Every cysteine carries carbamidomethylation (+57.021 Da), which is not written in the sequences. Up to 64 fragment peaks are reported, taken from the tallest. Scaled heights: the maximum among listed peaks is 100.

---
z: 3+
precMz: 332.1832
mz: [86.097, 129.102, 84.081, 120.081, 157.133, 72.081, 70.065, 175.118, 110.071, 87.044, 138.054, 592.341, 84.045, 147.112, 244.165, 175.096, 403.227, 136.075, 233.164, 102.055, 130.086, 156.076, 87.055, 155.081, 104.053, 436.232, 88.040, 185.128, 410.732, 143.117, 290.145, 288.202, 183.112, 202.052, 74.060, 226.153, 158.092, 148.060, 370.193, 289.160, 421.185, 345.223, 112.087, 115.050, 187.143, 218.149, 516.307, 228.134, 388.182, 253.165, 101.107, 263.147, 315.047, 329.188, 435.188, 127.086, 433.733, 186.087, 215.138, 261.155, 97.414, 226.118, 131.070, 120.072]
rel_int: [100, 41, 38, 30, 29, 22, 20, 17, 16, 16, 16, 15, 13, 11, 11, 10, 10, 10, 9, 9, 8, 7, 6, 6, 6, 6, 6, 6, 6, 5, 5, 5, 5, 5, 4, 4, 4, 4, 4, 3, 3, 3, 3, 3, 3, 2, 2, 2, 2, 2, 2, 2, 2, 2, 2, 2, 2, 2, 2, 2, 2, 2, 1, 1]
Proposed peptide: IVS[+79.9663]VILDR
Assignment confidence: 99%
Competing matches: none
Mass error: +1.8 ppm; Bond coverage: 4 of 7; Precursor neutral mass: 993.528 Da; Residues the ladder does not order: I1-V4
Peak annotations:
72.08  imm. V
86.10  imm. L/I
88.04  imm. D
112.09  imm. R-NH3
158.09  y1-NH3
175.12  y1
290.15  y2
403.23  y3
516.31  y4

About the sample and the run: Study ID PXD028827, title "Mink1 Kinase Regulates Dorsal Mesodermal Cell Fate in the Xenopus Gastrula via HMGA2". The sample is from Xenopus tropicalis. Sample details: material: whole embryo lysate, soluble fraction; genotype: mink1 crispant; treatment: Cas9 with mink1 sgRNA injection; time: stage 10. Run on LTQ Orbitrap Elite.